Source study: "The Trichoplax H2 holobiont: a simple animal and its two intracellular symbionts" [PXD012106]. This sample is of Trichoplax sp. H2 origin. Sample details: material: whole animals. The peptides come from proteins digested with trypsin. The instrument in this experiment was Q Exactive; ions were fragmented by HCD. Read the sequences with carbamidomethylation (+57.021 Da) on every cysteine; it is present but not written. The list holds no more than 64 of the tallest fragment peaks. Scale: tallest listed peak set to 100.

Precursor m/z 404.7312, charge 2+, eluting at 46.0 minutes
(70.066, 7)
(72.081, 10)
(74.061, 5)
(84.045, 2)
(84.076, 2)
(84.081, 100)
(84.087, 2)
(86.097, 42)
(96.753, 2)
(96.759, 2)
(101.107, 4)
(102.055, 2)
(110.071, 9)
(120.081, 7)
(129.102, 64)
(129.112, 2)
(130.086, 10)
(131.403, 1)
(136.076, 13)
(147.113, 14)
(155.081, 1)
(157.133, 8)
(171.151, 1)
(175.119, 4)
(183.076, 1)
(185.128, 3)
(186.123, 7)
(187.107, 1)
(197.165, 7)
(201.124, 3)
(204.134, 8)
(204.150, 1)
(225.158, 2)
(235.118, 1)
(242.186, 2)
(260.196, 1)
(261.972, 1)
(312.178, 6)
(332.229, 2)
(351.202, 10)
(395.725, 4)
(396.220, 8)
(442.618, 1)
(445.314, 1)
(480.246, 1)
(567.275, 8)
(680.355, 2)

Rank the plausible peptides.
KLSEFGK
ID confidence: very high

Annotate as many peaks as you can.
84.045	imm(E-H2O)
84.081	imm(K-NH3)
86.097	imm(L/I)
101.107	a1
102.055	imm(E)
120.081	imm(F)
129.102	y1-H2O
130.086	y1-NH3
147.113	y1
186.123	y2-H2O
187.107	y2-NH3
204.134	y2
225.158	b2-NH3
242.186	b2
351.202	y3
395.725	precursor-H2O++
396.220	precursor-NH3++
480.246	y4
567.275	y5
680.355	y6

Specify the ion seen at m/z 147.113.
The m/z 147.113 peak is y1, meaning the last residue (K), charge 1+.

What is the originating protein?
MARVEL domain-containing protein (TRIADDRAFT_52445, B3RIL2, Trichoplax adhaerens), residues 205 to 211.

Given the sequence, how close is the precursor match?
Against the calculated m/z of 404.7318, the error is -1.5 ppm.

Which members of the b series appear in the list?
b2.